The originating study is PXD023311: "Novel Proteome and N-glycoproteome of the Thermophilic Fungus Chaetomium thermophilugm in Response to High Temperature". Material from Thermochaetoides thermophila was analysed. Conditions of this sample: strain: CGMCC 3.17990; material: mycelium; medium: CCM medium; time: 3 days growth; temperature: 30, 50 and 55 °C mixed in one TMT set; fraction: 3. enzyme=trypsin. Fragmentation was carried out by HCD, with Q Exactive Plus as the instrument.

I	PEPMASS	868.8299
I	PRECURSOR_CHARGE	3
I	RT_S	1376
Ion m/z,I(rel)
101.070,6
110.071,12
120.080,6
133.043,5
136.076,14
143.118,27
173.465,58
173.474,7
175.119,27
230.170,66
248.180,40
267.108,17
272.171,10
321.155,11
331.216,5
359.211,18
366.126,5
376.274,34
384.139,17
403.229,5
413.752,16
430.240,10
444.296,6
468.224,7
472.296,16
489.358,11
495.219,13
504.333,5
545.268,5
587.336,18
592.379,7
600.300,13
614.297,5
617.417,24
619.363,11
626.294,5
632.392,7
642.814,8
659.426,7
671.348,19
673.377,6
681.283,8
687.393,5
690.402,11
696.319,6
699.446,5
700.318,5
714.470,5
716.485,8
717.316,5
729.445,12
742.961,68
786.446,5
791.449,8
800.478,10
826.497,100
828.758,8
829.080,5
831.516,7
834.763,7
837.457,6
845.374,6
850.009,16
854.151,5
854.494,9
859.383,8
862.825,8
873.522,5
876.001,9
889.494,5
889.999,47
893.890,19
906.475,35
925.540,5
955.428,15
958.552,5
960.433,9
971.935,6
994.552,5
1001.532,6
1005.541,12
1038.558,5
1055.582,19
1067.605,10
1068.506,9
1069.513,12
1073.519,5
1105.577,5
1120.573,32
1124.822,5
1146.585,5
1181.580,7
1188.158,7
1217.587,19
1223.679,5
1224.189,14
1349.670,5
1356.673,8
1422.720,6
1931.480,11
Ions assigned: 376.274: y1 +K[TMT6plex], 504.333: y2 +Q, 632.392: y3 +Q, 729.445: y4 +P, 826.497: y5 +P, 413.752: y5++, 592.379: y6++ +K[TMT6plex], 699.446: y8++ +TL, 742.961: y9++ +S, 800.478: y10++ +N[Deamidated], 850.009: y11++ +V, 359.211: b1 +[TMT6plex]-E, 472.296: b2 +I, 619.363: b3 +F, 690.402: b4 +A, 791.449: b5 +T, 906.475: b6 +D, 1005.541: b7 +V, 1120.573: b8 +N[Deamidated], 889.999: b12++, 331.216: a1, 862.825: prec-H2O+++, 659.426: internal-STLK[TMT6plex], 101.070: imm Q, 120.080: imm F, 230.170: intact tag
Proposed peptide: [TMT6plex]-EIFATDVN[Deamidated]STLK[TMT6plex]PPQQK[TMT6plex] 99%
Formula: C109[13C]12H197N24[15N]3O35
Precursor error: -3.8 ppm
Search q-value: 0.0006
Species: Chaetomium thermophilum
Neutral mass: 2603.468 Da
Residues whose order the peaks leave open: T10-L11